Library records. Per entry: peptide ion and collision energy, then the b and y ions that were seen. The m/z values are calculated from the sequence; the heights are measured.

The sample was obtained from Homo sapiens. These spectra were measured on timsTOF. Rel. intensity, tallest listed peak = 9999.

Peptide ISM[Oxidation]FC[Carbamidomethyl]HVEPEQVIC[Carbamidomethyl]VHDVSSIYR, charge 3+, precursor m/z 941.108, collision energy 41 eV
1. mz:618.296 ab:8900 y10^2+
2. mz:724.399 ab:4099 y6
3. mz:792.317 ab:1999 b6
4. mz:839.426 ab:2500 y7
5. mz:873.886 ab:2900 b14^2+
6. mz:901.449 ab:3601 y15^2+
7. mz:965.970 ab:7597 y16^2+
8. mz:976.485 ab:4599 y8
9. mz:991.950 ab:4699 b16^2+
10. mz:1020.428 ab:3999 b8
11. mz:1075.553 ab:3401 y9
12. mz:1084.034 ab:9999 y18^2+
13. mz:1235.584 ab:4099 y10

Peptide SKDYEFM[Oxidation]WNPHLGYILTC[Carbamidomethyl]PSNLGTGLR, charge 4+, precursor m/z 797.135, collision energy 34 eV
1. mz:331.161 ab:2700 b3
2. mz:409.230 ab:3191 y8^2+
3. mz:457.756 ab:5766 y9^2+
4. mz:459.189 ab:6010 b7^2+
5. mz:494.225 ab:4233 b4
6. mz:503.294 ab:9203 y5
7. mz:537.772 ab:4846 y10^2+
8. mz:588.296 ab:9999 y11^2+
9. mz:609.250 ab:6318 b9^2+
10. mz:616.378 ab:5278 y6
11. mz:644.838 ab:4724 y12^2+
12. mz:730.421 ab:3803 y7
13. mz:817.453 ab:5151 y8
14. mz:892.891 ab:4907 b14^2+
15. mz:914.505 ab:7299 y9
16. mz:917.371 ab:2392 b7
17. mz:949.433 ab:4602 b15^2+
18. mz:1005.975 ab:5703 b16^2+
19. mz:1056.498 ab:4050 b17^2+
20. mz:1074.536 ab:798 y10
21. mz:1103.450 ab:1717 b8
22. mz:1136.514 ab:4663 b18^2+
23. mz:1175.584 ab:2639 y11
24. mz:1217.493 ab:2147 b9
25. mz:1285.578 ab:4602 b21^2+
26. mz:1346.654 ab:7055 y23^2+

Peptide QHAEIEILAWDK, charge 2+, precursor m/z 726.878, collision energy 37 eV
1. mz:448.219 ab:9999 y3
2. mz:519.256 ab:4619 y4
3. mz:579.289 ab:5380 b5
4. mz:632.340 ab:3291 y5
5. mz:708.331 ab:1329 b6
6. mz:745.424 ab:4431 y6
7. mz:821.415 ab:4113 b7
8. mz:874.467 ab:3986 y7
9. mz:987.551 ab:4050 y8
10. mz:1005.536 ab:570 b9
11. mz:1116.594 ab:4050 y9
12. mz:1187.631 ab:5000 y10
13. mz:1306.643 ab:696 b11